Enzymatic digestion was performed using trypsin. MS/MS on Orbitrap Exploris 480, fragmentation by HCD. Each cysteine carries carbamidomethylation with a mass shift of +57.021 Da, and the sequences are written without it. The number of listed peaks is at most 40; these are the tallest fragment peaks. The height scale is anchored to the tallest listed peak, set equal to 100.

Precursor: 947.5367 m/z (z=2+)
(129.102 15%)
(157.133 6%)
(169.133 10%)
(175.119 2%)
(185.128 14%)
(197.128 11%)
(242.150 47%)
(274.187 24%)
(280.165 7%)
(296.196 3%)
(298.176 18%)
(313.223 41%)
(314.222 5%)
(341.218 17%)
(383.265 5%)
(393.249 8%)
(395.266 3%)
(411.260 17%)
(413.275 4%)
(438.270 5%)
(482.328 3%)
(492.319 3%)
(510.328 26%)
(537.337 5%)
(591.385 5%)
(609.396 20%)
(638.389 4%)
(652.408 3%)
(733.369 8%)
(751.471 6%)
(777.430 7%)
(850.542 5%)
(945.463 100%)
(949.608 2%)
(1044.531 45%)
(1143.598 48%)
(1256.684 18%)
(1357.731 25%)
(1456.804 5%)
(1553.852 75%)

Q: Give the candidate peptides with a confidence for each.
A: ALGVPVTIVVPDTTAADVR
Probability correct: 0.99

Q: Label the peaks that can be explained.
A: 175.119 [y1 +R]; 274.187 [y2 +V]; 945.463 [y9]; 1044.531 [y10 +V]; 1143.598 [y11 +V]; 1256.684 [y12 +I]; 1357.731 [y13 +T]; 1456.804 [y14 +V]; 1553.852 [y15 +P]; 777.430 [y15^2]; 185.128 [b2 +AL]; 242.150 [b3 +G]; 341.218 [b4 +V]; 438.270 [b5 +P]; 537.337 [b6 +V]; 638.389 [b7 +T]; 751.471 [b8 +I]; 850.542 [b9 +V]; 949.608 [b10 +V]; 157.133 [a2]; 313.223 [a4]; 169.133 [int VP-CO]; 197.128 [int VP]; 280.165 [int PVT-H2O]; 296.196 [int VPV]; 298.176 [int PVT]; 411.260 [int PVTI]; 413.275 [int VTIV]; 510.328 [int PVTIV]; 609.396 [int PVTIVV]

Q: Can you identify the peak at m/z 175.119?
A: You are looking at y1 at m/z 175.119, which corresponds to the last residue (R), charge 1+.

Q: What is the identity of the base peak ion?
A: The peak at m/z 945.463 is y9: the last 9 residues (PDTTAADVR), charge 1+.

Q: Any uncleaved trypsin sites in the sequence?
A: Missed cleavages: none.

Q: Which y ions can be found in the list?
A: y1, y2, y9, y10, y11, y12, y13, y14 and y15.